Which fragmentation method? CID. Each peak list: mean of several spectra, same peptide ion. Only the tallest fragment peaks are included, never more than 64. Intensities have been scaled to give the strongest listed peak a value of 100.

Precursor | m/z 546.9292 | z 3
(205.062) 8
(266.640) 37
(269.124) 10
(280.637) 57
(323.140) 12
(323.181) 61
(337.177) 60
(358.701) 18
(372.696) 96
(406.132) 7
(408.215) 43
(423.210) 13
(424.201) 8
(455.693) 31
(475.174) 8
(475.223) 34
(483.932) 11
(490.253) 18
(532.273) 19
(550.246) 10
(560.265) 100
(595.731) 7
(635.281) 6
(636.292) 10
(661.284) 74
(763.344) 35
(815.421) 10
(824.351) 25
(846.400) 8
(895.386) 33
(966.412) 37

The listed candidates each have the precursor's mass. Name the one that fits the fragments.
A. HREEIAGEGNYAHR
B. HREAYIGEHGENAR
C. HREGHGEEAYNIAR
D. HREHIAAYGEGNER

D
The matched b and y ions number 3 for A, 1 for B, 1 for C and 12 for D.

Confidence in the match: 0.99
Annotation:
  475.223 y4
  661.284 y6
  824.351 y7
  895.386 y8
  966.412 y9
  423.210 b3
  560.265 b4
  280.637 b4²⁺
  337.177 b5²⁺
  372.696 b6²⁺
  815.421 b7
  408.215 b7²⁺
  532.273 a4